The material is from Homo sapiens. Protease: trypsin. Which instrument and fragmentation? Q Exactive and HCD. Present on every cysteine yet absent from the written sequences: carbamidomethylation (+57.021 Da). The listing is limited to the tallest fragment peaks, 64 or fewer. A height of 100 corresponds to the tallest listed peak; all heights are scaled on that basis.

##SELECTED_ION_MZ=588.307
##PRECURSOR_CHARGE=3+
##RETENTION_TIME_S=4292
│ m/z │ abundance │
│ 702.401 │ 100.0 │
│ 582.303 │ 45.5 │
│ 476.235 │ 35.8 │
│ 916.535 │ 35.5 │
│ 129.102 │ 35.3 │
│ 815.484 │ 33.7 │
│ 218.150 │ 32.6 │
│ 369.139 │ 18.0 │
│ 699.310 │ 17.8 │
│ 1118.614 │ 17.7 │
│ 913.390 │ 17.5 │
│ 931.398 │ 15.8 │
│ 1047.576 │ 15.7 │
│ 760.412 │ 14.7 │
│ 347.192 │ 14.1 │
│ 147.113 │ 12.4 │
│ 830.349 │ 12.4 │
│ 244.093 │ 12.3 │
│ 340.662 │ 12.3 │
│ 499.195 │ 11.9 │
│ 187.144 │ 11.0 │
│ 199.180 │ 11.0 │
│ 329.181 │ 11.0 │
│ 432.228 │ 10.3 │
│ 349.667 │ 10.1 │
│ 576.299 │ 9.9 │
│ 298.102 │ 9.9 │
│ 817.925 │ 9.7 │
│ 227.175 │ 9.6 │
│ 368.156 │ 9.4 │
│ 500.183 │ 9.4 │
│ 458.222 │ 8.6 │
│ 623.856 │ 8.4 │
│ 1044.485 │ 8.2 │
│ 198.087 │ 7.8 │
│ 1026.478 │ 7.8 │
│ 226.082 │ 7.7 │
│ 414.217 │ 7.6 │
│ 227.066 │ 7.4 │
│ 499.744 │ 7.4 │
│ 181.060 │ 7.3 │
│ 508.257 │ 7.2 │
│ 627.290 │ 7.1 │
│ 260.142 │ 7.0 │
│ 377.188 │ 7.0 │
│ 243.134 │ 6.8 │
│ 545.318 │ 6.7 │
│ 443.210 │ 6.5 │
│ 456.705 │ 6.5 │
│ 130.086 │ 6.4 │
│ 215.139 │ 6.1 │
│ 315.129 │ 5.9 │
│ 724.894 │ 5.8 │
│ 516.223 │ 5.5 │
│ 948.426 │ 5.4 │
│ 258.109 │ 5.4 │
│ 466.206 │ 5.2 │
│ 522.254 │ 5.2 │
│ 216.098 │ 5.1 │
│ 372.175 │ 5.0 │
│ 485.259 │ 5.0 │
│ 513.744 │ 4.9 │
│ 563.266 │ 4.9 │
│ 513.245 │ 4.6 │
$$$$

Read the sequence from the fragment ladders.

Neutral mass 1761.899 Da (precursor m/z 588.307, 3+).

y series, C-terminal residue first, counted from water plus a proton (19.018):
y1 147.113: +128.095 = K
y2 218.150: +71.037 = A
y3 347.192: +129.042 = E
y4 476.235: +129.043 = E
y6 702.401: +226.166 = a gap consistent with L/I + L/I
y7 815.484: +113.083 = L/I
y8 916.535: +101.051 = T
y9 1047.576: +131.041 = M
y10 1118.614: +71.038 = A
Step from the final y ion to the whole peptide (MH+): 644.29 = an unread stretch

b series, N-terminal end first, starting from the mass of a proton (1.007):
b2 244.093: +243.086 = perhaps D + Q, or E + N, or G + W (order unknown)
b3 315.129: +71.036 = A
b 948.426: +633.297 = an unread stretch

Given the precursor mass, the b ion at 315.129 and the y ion at 1118.614 break bonds that are 330.17 apart: an unread stretch

The steps fix {243.086}A{330.17}AMTL{226.166}EEAK, where a mass stands for residues that they leave open. L is written for L/I.

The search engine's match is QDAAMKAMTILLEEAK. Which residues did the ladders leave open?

243.086: QD, 243.086 by calculation
330.17: AMK, 330.173 by calculation
226.166: LL, 226.168 by calculation
Total: 1761.900 Da calculated, 1761.899 Da from the precursor.

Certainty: high
Annotation: 147.113 is y_1+, 218.150 is y_2+, 347.192 is y_3+, 476.235 is y_4+, 702.401 is y_6+, 815.484 is y_7+, 916.535 is y_8+, 1047.576 is y_9+, 1118.614 is y_10+, 623.856 is y_11++, 724.894 is y_13++, 760.412 is y_14++, 817.925 is y_15++, 244.093 is b_2+, 315.129 is b_3+, 948.426 is b_9+, 129.102 is y_1-H2O+, 130.086 is y_1-NH3+, 329.181 is y_3-H2O+, 458.222 is y_4-H2O+, 226.082 is b_2-H2O+, 227.066 is b_2-NH3+, 298.102 is b_3-NH3+, 368.156 is b_4-H2O+, 369.139 is b_4-NH3+, 499.195 is b_5-H2O+, 500.183 is b_5-NH3+, 627.290 is b_6-H2O+, 699.310 is b_7-NH3+, 349.667 is b_7-H2O++, 830.349 is b_8-NH3+, 931.398 is b_9-NH3+, 466.206 is b_9-NH3++, 1044.485 is b_10-NH3+, 522.254 is b_10-H2O++, 216.098 is a_2+, 582.303 is p-H2O+++, 187.144 is int TI-CO, 199.180 is int IL-CO, 215.139 is int TI, 227.175 is int IL, 243.134 is int LE, 258.109 is int DAA, 260.142 is int MK, 372.175 is int LEE, 432.228 is int KAMT, 443.210 is int LEEA, 485.259 is int LLEE